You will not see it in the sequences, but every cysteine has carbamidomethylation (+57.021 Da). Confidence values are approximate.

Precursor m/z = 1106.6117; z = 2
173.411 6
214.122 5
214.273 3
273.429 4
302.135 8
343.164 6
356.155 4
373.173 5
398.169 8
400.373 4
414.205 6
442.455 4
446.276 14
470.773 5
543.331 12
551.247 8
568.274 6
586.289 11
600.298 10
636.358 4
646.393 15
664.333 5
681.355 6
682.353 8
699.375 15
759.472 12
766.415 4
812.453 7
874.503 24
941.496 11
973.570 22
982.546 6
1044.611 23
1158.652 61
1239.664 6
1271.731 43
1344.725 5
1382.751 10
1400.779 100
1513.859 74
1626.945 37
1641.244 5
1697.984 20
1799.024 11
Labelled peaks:
- y4, 446.276
- y6, 646.393
- y7, 759.472
- y8, 874.503
- y9, 973.570
- y10, 1044.611
- y11, 1158.652
- y12, 1271.731
- y12^2, 636.358
- y13, 1400.779
- y14, 1513.859
- y15, 1626.945
- y16, 1697.984
- y17, 1799.024
- b2, 214.122
- b3, 343.164
- b4, 414.205
- b6, 586.289
- b7, 699.375
- b8, 812.453
- b9, 941.496
- b12, 1239.664
- y13-H2O, 1382.751
- b6-H2O, 568.274
- b7-H2O, 681.355
- b7-NH3, 682.353
Peptide matches: {"VNEATALIELNAVDITVSLAR": 0.99}
Mods: none | Formula: C96H166N26O33 | Share of listed intensity explained: 84% | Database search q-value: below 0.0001 | From protein: Aminopeptidase (pepN, A0A0D8FXE1) | Protein positions: 41-61 | Order not fixed by the main ion series: V1-N2, T16-V17, S18-R21
Probable second peptide in the scan: SDVAMYDSAFAALYYPWIK/2 at m/z 1106.03, with b3 302.135, b4 373.173, y4 543.331, y7 982.546

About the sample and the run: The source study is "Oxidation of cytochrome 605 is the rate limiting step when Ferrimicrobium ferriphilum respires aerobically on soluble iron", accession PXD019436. Sample species: Ferrimicrobium acidiphilum DSM 19497. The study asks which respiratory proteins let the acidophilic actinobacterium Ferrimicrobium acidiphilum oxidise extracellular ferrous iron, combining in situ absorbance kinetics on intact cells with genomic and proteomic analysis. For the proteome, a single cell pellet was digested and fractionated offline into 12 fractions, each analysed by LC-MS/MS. Conditions of this sample: strain: DSM 19497; material: cells. The proteins underwent trypsin digestion. Fragmentation was carried out by HCD, with Orbitrap Fusion as the instrument.